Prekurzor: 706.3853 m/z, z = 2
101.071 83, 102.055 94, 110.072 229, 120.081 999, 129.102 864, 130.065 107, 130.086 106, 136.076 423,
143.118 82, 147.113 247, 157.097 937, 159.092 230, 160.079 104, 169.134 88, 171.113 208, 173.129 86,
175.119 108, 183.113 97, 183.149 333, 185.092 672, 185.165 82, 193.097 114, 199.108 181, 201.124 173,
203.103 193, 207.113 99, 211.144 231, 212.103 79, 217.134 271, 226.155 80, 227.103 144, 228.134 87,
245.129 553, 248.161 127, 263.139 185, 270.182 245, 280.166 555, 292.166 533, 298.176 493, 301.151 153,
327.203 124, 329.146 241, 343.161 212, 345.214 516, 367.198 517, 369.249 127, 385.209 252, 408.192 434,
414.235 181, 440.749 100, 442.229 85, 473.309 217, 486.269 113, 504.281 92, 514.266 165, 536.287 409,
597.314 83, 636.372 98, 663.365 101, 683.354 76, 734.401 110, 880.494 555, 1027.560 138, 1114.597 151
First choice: SPLSFPFYKPTK
Probability: 0.99
Modifications: none; Chemical formula: C70H102N14O17; Calculated mass: 1410.7547 Da; Precursor mass error: +0.9 ppm
Peak labels:
120.08	F immonium
129.10	y1-H2O
130.09	y1-NH3
136.08	Y immonium
147.11	y1
157.10	a2
171.11	int. PT-CO
173.13	int. LS-CO
183.11	int. LS-H2O
183.15	int. PL-CO
185.09	b2
199.11	int. PT
201.12	int. LS
211.14	int. PL
217.13	int. FP-CO
226.16	int. KP
245.13	int. FP
248.16	y2
270.18	a3
280.17	b3-H2O
292.17	int. YK
298.18	b3
327.20	y3-H2O
345.21	y3
367.20	b4-H2O
385.21	b4
408.19	int. PFY
440.75	y7++
473.31	y4
514.27	b5-H2O
536.29	int. PFYK
636.37	y5
880.49	y7
1027.56	y8
1114.60	y9

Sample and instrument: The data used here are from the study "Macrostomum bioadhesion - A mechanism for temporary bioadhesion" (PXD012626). The sample was taken from Macrostomum lignano. Sample details: strain: DV1. Proteolytic enzyme: trypsin. Mass spectrometer Q Exactive, fragmentation HCD.